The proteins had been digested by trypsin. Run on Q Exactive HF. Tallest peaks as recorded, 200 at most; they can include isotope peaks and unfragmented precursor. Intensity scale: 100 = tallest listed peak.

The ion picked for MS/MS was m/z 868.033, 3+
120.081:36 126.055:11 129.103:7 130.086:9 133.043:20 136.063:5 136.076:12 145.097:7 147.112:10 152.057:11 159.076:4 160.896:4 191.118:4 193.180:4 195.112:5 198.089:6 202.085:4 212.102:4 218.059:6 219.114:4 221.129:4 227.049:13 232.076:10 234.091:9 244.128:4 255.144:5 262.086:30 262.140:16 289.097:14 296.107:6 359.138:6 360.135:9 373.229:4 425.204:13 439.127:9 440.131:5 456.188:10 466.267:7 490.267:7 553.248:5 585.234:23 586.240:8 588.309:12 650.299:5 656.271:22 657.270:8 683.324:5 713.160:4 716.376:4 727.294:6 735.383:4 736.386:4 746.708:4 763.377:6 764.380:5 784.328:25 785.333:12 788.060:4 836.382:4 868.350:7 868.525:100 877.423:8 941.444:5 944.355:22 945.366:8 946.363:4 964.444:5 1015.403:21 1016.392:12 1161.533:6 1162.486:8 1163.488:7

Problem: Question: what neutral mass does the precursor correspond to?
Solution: Neutral mass: 2601.077 Da; formula: (m/z − 1.00728) × 3.

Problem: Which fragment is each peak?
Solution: 147.112 [y1], 262.140 [y2], 425.204 [y3], 585.234 [y4], 656.271 [y5], 784.328 [y7], 944.355 [y8], 1015.403 [y9], 262.086 [b2], 359.138 [b3], 456.188 [b4], 553.248 [b5], 650.299 [b6], 129.103 [y1-H2O], 130.086 [y1-NH3], 244.128 [y2-H2O], 234.091 [a2], 191.118 [internal FA-CO], 195.112 [internal PP], 218.059 [internal C(+57.02)G], 219.114 [internal FA], 232.076 [internal AC(+57.02)], 289.097 [internal AC(+57.02)G], 360.135 [internal AC(+57.02)GA], 439.127 [internal C(+57.02)YD], 490.267 [internal PPPPT], 120.081 [immonium F], 133.043 [immonium C(cam)], 136.076 [immonium Y], 440.131 [internal C(+57.02)YD isotope], 586.240 [y4 isotope], 657.270 [y5 isotope], 785.333 [y7 isotope], 945.366 [y8 isotope], 946.363 [y8 2nd isotope]

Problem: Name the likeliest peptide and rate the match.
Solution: TC(+57.02)PPPPTC(+57.02)LNSNTFAC(+57.02)GAAC(+57.02)YDK
Est. probability: 99%

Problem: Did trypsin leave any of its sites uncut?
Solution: No missed cleavages.

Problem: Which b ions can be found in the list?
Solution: b2, b3, b4, b5 and b6.

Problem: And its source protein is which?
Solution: LamG-like jellyroll fold domain-containing protein (PROFUN_02976, A0A2P6NX76, Planoprotostelium fungivorum), residues 85 to 107.

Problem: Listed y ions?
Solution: y1, y2, y3, y4, y5, y7, y8 and y9.